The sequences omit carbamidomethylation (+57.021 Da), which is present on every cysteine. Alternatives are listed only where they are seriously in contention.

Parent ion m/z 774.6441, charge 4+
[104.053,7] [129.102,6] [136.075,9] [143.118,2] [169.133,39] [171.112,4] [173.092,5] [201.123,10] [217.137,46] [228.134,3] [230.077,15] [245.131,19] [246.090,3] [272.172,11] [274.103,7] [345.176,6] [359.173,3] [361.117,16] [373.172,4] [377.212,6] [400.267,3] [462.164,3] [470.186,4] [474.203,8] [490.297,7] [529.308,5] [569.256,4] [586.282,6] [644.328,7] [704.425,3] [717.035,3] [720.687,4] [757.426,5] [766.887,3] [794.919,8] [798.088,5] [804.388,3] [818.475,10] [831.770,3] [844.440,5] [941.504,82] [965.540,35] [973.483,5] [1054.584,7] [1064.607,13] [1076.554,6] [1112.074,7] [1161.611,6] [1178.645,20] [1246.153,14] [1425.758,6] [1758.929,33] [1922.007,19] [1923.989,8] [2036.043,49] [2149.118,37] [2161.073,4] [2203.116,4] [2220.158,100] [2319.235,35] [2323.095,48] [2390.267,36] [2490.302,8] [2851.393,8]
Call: LMNDMTAVALNYGIYKQDLPSLDEKPR
Certainty: confident, 99%
Mods: none
Chemical formula: C136H219N35O43S2
Matched intensity: 70%
Cleavages seen: 21 of 26
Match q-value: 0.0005
Species: Homo sapiens
Stretches of unproven order: L1-M2, G13-I14, K16-D18, P26-R27
Peaks accounted for:
104.053,Imm-M
136.075,Imm-Y
143.118,internal-AV-CO
171.112,internal-AV
173.092,internal-TA
201.123,internal-SL
217.137,a2
228.134,internal-LN
230.077,internal-ND
245.131,b2
246.090,internal-MN
272.172,y2
359.173,b3
361.117,internal-MND
373.172,internal-DEK
400.267,y3
462.164,internal-NDMT
474.203,b4
529.308,y4
644.328,y5
717.035,y18+++
757.426,y6
794.919,y13++
844.440,y7
941.504,y8
1054.584,y9
1246.153,y22++
1425.758,y12
1758.929,y15
1922.007,y16
2036.043,y17
2149.118,y18
2203.116,y19-NH3
2220.158,y19
2319.235,y20
2390.267,y21
2851.393,y25

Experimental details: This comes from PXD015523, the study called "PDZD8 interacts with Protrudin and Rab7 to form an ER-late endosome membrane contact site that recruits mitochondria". The sample under study is from Homo sapiens. Sample conditions: strain: HCT116; material: cells; treatment: DSP crosslinking; extract: immunoprecipitation, on-bead tryptic digest. Digested with trypsin. The instrument was Q Exactive Plus. Processing: isotope clusters collapsed and converted to charge 1; other peaks left as measured.